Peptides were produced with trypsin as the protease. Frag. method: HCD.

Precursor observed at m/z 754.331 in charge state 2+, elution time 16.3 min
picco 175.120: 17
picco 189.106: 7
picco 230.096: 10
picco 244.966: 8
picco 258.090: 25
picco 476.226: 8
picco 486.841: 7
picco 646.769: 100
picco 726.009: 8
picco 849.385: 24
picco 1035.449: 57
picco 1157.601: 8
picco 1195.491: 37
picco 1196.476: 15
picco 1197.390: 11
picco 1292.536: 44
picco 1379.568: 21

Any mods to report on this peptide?
Yes. Modification list: carbamidomethylation on C4.

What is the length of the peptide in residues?
13 residues.

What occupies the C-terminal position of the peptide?
Arginine (R).

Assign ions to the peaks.
175.120,y1
476.226,y3
849.385,y7
1035.449,y9
1195.491,y10
1292.536,y11
646.769,y11 2+
1379.568,y12
230.096,int(PC[+57.0215]-CO)
258.090,int(PC[+57.0215])

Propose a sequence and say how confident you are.
KSPC[+57.0215]GEGTNTWDR (confidence 0.99)

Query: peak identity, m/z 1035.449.
You are looking at y9 at m/z 1035.449, which corresponds to the last 9 residues (GEGTNTWDR), charge 1+.

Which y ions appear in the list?
y1, y3, y7, y9, y10, y11 and y12.

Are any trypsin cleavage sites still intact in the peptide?
Yes, 1: after K1.